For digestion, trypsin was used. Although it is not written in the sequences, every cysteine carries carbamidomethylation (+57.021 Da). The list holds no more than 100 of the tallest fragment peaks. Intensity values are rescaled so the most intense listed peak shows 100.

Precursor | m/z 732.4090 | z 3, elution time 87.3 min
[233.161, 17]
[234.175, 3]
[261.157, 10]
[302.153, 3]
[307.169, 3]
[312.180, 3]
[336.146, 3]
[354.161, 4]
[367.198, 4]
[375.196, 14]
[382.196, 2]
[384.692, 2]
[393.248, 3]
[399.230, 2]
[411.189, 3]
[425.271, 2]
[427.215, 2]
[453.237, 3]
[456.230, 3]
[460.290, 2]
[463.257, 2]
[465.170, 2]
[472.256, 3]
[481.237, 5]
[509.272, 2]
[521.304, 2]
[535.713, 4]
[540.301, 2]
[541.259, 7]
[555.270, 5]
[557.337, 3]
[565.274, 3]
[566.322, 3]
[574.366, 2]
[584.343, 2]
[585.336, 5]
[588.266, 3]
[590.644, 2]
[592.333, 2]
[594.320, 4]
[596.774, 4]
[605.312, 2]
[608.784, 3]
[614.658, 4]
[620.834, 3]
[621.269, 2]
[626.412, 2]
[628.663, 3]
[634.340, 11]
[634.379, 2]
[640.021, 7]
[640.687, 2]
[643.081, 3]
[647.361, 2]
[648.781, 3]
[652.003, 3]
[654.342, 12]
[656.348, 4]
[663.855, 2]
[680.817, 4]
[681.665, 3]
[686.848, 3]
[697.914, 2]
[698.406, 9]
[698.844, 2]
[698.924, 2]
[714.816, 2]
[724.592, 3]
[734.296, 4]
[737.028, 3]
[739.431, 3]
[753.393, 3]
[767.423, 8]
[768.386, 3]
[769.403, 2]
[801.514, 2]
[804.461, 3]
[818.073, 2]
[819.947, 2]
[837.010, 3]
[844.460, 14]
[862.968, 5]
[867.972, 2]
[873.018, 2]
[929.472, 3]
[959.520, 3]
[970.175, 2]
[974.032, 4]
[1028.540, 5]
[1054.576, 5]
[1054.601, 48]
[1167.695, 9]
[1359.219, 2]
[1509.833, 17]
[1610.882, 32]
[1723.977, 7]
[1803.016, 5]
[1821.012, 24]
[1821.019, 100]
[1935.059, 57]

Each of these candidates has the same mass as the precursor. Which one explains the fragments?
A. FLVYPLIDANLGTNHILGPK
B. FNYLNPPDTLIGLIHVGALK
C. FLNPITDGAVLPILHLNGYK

FLNPITDGAVLPILHLNGYK, option C. Match counts for b and y ions: 2 for A, 0 for B and 19 for C.

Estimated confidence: firm
Peak assignments:
367.198,y(3)+
481.237,y(4)+
594.320,y(5)+
844.460,y(7)+
1054.601,y(9)+
1167.695,y(10)+
584.343,y(10)++
697.914,y(13)++
1509.833,y(14)+
1610.882,y(15)+
1723.977,y(16)+
1821.019,y(17)+
1935.059,y(18)+
261.157,b(2)+
375.196,b(3)+
472.256,b(4)+
585.336,b(5)+
929.472,b(9)+
1028.540,b(10)+
1803.016,y(17)-H2O+
959.520,y(18)-NH3++
233.161,a(2)+
427.215,internal-PITD
555.270,internal-PITDGA
574.366,internal-PILHL